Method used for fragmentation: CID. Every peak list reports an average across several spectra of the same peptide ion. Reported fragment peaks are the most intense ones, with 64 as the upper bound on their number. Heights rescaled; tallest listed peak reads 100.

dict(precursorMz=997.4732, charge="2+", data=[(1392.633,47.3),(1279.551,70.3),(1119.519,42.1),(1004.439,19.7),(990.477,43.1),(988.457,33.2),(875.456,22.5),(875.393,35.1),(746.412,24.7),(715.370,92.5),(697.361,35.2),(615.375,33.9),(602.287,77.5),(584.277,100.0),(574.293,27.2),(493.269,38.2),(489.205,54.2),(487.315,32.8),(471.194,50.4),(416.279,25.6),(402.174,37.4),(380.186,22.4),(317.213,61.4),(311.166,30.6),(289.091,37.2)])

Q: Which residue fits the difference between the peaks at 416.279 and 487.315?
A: The peaks are 71.036 apart, matching alanine (A) with residue mass 71.037.

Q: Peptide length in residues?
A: A total of 18 residues.

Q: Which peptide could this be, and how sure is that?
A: AGC(cam)LSILC(cam)EDEMQAVAVK [99%]

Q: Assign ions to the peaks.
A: 289.09 [b3+] | 317.21 [y3+] | 402.17 [b4+] | 416.28 [y4+] | 471.19 [b5-H2O+] | 487.32 [y5+] | 489.21 [b5+] | 574.29 [a6+] | 584.28 [b6-H2O+] | 602.29 [b6+] | 615.38 [y6+] | 697.36 [b7-H2O+] | 715.37 [b7+] | 746.41 [y7+] | 875.39 [b8+] | 875.46 [y8+] | 988.46 [precursor-H2O++] | 990.48 [y9+] | 1004.44 [b9+] | 1119.52 [y10+] | 1279.55 [y11+] | 1392.63 [y12+]

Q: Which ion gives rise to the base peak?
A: The annotation at m/z 584.277 is b6-H2O+, which stands for the first 6 residues (AGCLSI), charge 1+ after loss of water.

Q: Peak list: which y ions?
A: y3, y4, y5, y6, y7, y8, y9, y10, y11 and y12.

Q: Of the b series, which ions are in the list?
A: b3, b4, b5, b6, b7, b8 and b9.

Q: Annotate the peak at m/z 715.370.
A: Peak m/z 715.370 -> b7+: the first 7 residues (AGCLSIL), charge 1+.